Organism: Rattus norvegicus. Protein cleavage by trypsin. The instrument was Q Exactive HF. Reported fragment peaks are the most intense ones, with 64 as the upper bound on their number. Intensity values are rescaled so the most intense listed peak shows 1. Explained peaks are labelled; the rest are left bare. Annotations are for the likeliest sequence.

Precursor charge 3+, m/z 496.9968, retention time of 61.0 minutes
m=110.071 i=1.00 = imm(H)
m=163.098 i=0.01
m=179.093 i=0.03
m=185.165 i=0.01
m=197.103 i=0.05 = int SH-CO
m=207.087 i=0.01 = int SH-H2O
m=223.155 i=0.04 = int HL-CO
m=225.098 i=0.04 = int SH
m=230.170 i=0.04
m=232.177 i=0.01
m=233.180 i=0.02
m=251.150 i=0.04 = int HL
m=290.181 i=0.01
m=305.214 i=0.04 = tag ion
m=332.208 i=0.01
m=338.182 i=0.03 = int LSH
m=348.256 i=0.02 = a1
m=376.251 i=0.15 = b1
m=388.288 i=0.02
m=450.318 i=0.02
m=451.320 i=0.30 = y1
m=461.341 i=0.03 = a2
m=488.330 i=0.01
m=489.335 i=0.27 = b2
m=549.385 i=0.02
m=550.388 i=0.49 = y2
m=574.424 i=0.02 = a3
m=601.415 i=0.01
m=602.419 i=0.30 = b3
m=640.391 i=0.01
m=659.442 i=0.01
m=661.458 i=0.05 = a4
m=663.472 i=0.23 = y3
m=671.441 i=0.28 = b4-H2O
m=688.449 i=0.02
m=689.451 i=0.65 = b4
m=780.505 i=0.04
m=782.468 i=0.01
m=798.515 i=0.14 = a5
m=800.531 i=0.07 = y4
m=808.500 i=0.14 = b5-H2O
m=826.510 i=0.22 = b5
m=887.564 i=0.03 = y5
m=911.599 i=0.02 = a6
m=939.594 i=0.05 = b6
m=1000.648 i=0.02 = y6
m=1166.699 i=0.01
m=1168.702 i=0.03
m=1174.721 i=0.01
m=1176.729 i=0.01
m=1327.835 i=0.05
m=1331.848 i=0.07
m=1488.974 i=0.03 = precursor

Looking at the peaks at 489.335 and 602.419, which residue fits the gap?
gap=113.084; residue=leucine or isoleucine (L/I); residue mass=113.084

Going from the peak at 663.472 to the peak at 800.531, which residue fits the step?
The gap comes to 137.059. The residue that fits is histidine (H), residue mass 137.059.

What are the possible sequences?
[TMTpro]-AILSHLVK[TMTpro]
Match confidence: 99%

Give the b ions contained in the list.
b1, b2, b3, b4, b5 and b6.

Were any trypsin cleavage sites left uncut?
The peptide contains none.

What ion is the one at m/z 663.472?
The ion y3 gives the peak at m/z 663.472; it corresponds to the last 3 residues (LVK), charge 1+.

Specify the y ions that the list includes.
y1, y2, y3, y4, y5 and y6.